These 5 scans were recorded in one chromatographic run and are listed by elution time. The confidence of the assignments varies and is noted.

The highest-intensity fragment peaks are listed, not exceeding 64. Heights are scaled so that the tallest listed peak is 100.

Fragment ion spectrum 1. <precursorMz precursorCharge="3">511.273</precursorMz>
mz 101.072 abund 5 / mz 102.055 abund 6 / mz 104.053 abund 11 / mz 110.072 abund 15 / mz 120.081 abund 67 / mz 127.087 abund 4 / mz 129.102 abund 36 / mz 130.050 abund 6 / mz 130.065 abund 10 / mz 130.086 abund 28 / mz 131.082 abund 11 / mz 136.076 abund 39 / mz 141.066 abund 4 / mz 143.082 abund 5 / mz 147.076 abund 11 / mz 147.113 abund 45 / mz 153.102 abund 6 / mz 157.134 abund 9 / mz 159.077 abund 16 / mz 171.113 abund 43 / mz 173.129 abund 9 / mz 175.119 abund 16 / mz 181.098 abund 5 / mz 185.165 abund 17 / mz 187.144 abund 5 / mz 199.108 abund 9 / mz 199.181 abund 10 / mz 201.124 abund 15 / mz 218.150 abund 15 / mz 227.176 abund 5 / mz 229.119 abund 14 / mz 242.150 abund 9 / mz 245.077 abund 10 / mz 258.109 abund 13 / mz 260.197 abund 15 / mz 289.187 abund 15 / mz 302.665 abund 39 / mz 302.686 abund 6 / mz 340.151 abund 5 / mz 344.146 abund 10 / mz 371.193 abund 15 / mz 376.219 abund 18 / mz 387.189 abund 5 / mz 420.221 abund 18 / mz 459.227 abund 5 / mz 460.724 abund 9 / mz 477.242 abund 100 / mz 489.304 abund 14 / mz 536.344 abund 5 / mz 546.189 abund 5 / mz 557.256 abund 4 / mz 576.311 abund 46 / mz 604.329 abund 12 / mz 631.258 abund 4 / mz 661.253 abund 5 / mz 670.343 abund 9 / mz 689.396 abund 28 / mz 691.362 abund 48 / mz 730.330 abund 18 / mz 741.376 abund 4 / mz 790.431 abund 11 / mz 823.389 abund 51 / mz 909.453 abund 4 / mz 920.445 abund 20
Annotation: 147.113 -> y1 | 218.150 -> y2 | 289.187 -> y3 | 376.219 -> y4 | 489.304 -> y5 | 604.329 -> y6 | 302.665 -> y6²⁺ | 691.362 -> y7 | 790.431 -> y8 | 242.150 -> b2 | 371.193 -> b3 | 670.343 -> b6 | 741.376 -> b7 | 129.102 -> y1-H2O | 130.086 -> y1-NH3 | 201.124 -> y2-NH3 | 258.109 -> internal DAA | 387.189 -> internal DLSA | 101.072 -> imm Q | 102.055 -> imm E
Plausible peptides:
1. IQELDAAVSDLSAAK with an M+1 precursor 0.99
Formula: C65H111N17O25
Calculated mass: 1529.7937 Da

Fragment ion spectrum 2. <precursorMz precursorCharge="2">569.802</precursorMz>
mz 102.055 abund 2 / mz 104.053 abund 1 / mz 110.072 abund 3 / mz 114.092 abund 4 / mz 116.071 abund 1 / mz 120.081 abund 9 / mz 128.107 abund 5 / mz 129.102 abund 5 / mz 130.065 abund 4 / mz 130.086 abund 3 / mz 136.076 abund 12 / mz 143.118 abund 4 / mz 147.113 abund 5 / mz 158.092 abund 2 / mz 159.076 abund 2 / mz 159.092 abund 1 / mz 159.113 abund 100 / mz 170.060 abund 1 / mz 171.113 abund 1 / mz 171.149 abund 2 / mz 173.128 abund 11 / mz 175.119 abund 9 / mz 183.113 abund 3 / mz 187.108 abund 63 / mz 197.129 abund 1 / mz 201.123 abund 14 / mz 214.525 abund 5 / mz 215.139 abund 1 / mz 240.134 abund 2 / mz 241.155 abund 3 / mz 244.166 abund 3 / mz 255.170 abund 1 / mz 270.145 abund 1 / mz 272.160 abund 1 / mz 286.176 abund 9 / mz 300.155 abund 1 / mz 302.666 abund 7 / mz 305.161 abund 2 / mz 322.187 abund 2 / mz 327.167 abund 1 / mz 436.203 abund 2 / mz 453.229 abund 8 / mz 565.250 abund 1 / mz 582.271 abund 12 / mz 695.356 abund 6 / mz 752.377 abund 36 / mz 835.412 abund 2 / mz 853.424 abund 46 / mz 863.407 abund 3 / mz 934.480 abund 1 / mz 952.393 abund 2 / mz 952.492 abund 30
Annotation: -
Plausible peptides: no confident match

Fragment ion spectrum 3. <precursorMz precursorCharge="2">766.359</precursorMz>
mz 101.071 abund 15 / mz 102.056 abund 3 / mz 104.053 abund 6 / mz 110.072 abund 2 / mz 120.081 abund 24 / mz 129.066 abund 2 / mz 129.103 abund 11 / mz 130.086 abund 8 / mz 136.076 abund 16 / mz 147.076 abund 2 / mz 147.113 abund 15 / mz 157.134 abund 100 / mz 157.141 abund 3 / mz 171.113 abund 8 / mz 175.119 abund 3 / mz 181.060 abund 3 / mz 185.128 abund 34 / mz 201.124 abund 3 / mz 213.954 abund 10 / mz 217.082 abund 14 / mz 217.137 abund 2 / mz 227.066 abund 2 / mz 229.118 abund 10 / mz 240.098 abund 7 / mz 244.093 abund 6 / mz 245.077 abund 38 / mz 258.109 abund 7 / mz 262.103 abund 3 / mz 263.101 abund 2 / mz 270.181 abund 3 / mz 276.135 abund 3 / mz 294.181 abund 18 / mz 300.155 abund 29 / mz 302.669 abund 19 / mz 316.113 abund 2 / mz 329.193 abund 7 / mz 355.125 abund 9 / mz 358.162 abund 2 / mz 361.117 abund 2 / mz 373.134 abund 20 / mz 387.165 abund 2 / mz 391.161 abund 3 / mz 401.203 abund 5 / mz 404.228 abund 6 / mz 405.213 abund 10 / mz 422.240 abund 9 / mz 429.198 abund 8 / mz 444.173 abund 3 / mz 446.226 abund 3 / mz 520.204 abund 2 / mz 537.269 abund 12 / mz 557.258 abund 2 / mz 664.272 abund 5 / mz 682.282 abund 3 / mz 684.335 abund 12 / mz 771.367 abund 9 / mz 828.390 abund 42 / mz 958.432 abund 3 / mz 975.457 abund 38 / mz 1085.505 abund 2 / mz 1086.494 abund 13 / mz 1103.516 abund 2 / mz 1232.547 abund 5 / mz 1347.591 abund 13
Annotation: 147.113 -> y1 | 294.181 -> y2 | 422.240 -> y3 | 537.269 -> y4 | 684.335 -> y5 | 771.367 -> y6 | 828.390 -> y7 | 975.457 -> y8 | 1103.516 -> y9 | 1347.591 -> y11 | 185.128 -> b2 | 300.155 -> b3 | 429.198 -> b4 | 557.258 -> b5 | 129.103 -> y1-H2O | 130.086 -> y1-NH3 | 404.228 -> y3-H2O | 405.213 -> y3-NH3 | 958.432 -> y8-NH3 | 1085.505 -> y9-H2O | 1086.494 -> y9-NH3 | 157.134 -> a2 | 401.203 -> a4 | 201.124 -> internal ID-CO | 217.082 -> internal DE-CO | 227.066 -> internal DE-H2O | 229.118 -> internal ID | 240.098 -> internal EQ-H2O | 244.093 -> internal DQ | 245.077 -> internal DE | 258.109 -> internal EQ | 263.101 -> internal FD | 276.135 -> internal QF | 355.125 -> internal DEQ-H2O | 358.162 -> internal IDE | 373.134 -> internal DEQ | 391.161 -> internal FDQ | 520.204 -> internal DEQF | 101.071 -> imm Q | 102.056 -> imm E | 120.081 -> imm F
Plausible peptides:
1. AIDEQFGSFDQFK 0.75
2. something unlisted 0.25

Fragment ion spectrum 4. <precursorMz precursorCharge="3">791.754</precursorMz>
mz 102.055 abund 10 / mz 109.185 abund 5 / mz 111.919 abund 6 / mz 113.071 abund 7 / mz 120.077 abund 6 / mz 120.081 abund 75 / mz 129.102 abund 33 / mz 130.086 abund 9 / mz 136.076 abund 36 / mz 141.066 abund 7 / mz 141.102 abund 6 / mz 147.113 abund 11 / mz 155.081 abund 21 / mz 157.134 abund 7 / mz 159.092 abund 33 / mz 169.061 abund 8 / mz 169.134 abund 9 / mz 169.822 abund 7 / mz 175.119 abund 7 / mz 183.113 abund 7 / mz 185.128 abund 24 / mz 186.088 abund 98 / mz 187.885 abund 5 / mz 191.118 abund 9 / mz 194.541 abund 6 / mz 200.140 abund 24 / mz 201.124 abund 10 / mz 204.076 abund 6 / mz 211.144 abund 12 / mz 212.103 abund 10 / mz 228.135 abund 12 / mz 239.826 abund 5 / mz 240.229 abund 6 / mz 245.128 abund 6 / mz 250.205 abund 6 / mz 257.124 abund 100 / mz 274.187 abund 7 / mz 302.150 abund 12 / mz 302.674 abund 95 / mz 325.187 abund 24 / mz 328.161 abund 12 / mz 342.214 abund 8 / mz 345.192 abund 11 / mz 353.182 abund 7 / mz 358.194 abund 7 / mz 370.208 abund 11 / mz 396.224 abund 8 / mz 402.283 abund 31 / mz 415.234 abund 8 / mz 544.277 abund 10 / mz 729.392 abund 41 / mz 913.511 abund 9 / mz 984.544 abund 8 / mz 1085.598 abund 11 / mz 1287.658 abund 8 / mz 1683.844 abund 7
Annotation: 147.113 -> y1 | 402.283 -> y3 | 729.392 -> y6 | 913.511 -> y8 | 984.544 -> y9 | 1085.598 -> y10 | 186.088 -> b2 | 257.124 -> b3 | 370.208 -> b4 | 129.102 -> y1-H2O | 130.086 -> y1-NH3 | 169.061 -> b2-NH3 | 353.182 -> b4-NH3 | 342.214 -> a4 | 155.081 -> internal PG | 157.134 -> internal AI-CO | 185.128 -> internal AI | 211.144 -> internal LP | 302.150 -> internal PGF | 415.234 -> internal PGFI | 544.277 -> internal PGFIE | 102.055 -> imm E | 120.081 -> imm F
Plausible peptides:
1. ANAIAPGFIETAMTAALPDDVRK with an M+1 precursor 0.90
Formula: C104H170N28O33S
Calculated mass: 2371.2206 Da

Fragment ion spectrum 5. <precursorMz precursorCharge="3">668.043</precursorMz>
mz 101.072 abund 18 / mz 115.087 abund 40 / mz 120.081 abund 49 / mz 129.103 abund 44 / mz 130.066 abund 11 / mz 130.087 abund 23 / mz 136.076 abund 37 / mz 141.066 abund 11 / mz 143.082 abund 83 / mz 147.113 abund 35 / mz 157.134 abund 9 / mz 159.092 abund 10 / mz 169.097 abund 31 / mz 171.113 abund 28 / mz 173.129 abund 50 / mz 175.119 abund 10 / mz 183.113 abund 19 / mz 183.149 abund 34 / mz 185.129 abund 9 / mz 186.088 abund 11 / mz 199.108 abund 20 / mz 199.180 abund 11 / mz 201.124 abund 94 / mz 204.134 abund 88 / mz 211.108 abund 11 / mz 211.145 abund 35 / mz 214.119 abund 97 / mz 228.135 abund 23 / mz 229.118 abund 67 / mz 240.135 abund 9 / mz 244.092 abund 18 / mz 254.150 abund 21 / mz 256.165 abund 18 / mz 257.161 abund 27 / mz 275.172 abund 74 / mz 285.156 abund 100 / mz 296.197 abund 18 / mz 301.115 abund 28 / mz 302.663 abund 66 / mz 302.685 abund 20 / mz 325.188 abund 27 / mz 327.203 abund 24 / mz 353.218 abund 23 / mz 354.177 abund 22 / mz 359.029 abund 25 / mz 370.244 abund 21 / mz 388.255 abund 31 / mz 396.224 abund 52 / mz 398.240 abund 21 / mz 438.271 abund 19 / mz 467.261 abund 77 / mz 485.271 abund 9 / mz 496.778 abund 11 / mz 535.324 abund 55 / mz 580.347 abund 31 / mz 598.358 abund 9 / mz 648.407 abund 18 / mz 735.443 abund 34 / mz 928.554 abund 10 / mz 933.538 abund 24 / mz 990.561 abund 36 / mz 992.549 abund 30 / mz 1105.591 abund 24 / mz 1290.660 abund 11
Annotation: 147.113 -> y1 | 204.134 -> y2 | 275.172 -> y3 | 388.255 -> y4 | 535.324 -> y5 | 648.407 -> y6 | 735.443 -> y7 | 933.538 -> y9 | 990.561 -> y10 | 1105.591 -> y11 | 1290.660 -> y14 | 143.082 -> b2 | 214.119 -> b3 | 285.156 -> b4 | 398.240 -> b5 | 485.271 -> b6 | 598.358 -> b7 | 129.103 -> y1-H2O | 130.087 -> y1-NH3 | 257.161 -> y3-H2O | 370.244 -> y4-H2O | 467.261 -> b6-H2O | 580.347 -> b7-H2O | 115.087 -> a2 | 157.134 -> internal AI-CO | 171.113 -> internal IG | 173.129 -> internal IS-CO | 183.113 -> internal IS-H2O | 185.129 -> internal AI | 186.088 -> internal GGA | 199.108 -> internal PT | 201.124 -> internal IS | 228.135 -> internal IGG | 244.092 -> internal GAD | 256.165 -> internal AAI | 301.115 -> internal GGAD | 327.203 -> internal AAAI | 120.081 -> imm F
Plausible peptides:
1. AAAAISIIGGADGPTSIFLAGK with an M+1 precursor 0.99
Formula: C90H149N23O28
Calculated mass: 2000.0942 Da

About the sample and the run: Experimental condition: organism: mouse gut metagenome; material: faeces. Proteins were proteolysed with trypsin. Spectra were acquired by HCD fragmentation; the instrument was Q Exactive HF.